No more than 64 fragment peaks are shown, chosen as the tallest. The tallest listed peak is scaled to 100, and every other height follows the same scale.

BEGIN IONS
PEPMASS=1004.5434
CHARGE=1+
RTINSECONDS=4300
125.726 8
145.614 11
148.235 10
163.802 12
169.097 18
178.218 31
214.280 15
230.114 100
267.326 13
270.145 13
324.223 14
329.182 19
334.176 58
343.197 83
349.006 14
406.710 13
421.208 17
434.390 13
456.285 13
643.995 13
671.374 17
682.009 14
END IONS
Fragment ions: 334.176 [y3], 421.208 [y4], 230.114 [b2], 343.197 [b3], 456.285 [b4], 671.374 [b6], 169.097 [internal PA], 329.182 [internal LQS]
Match: TQILQSPAF
How sure: very high, 99%
Molecular formula: C46H73N11O14 | Monoisotopic mass: 1003.5338 Da | Error: +2.3 ppm | Bonds covered: 5 of 8 | Species: Homo sapiens | Precursor neutral mass: 1003.536 Da | Order not fixed by the main ion series: T1-Q2, P7-F9

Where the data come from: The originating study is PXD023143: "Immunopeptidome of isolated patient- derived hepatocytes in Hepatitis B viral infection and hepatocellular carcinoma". The sample was taken from Homo sapiens. Sample conditions: extract: HLA-I bound peptides (immunoprecipitation). No enzymatic digestion preceded the measurement of these peptides. Recorded with HCD fragmentation (instrument: Orbitrap Fusion Lumos).